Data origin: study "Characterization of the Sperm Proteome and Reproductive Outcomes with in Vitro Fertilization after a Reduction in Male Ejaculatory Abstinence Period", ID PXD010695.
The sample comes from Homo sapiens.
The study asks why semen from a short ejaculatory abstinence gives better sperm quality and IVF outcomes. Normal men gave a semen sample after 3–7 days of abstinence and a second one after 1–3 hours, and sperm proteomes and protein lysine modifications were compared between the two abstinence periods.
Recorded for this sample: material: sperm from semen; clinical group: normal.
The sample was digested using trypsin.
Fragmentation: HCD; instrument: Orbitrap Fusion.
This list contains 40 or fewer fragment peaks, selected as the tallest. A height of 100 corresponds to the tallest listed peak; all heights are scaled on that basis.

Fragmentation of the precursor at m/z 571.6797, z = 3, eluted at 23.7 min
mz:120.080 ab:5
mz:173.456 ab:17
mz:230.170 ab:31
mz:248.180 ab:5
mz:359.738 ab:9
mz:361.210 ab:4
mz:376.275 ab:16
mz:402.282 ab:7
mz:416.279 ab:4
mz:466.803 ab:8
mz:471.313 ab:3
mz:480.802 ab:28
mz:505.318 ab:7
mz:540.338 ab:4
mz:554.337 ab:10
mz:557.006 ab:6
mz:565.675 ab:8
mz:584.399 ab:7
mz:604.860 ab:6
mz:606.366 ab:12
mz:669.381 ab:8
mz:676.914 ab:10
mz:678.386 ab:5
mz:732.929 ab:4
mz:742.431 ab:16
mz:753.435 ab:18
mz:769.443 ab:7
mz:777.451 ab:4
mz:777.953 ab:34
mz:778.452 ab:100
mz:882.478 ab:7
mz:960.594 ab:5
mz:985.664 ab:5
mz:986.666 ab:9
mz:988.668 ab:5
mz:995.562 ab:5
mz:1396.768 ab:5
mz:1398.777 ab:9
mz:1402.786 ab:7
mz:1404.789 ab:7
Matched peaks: y_1+ +K[TMT6plex] = 376.275, y_2+ +E = 505.318, y_3+ +T = 606.366, y_4+ +F = 753.435, y_5+ +E = 882.478, y_6+ +L = 995.562, y_7++ +K[TMT6plex] = 676.914, b_1+ +[TMT6plex]-M = 361.210, b_2++ +K[TMT6plex] = 359.738, b_3++ +L = 416.279, b_4+ +E = 960.594, b_4++ = 480.802, b_5++ +F = 554.337, b_6++ +T = 604.860, b_7++ +E = 669.381, parent-H2O+++ = 565.675, immonium F = 120.080, tag ion = 230.170
Candidate peptides:
  [TMT6plex]-MK[TMT6plex]LEFTEK[TMT6plex] [0.99]
Mods: a TMT 6/10/11-plex tag on the N-terminus, a TMT 6/10/11-plex tag on K2 and a TMT 6/10/11-plex tag on K8; Formula: C70[13C]12H136N13[15N]3O20S; Calculated monoisotopic mass: 1712.0151 Da; Precursor mass error: +1.3 ppm; Bond coverage: 7 of 7; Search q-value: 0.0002; Taxon: Homo sapiens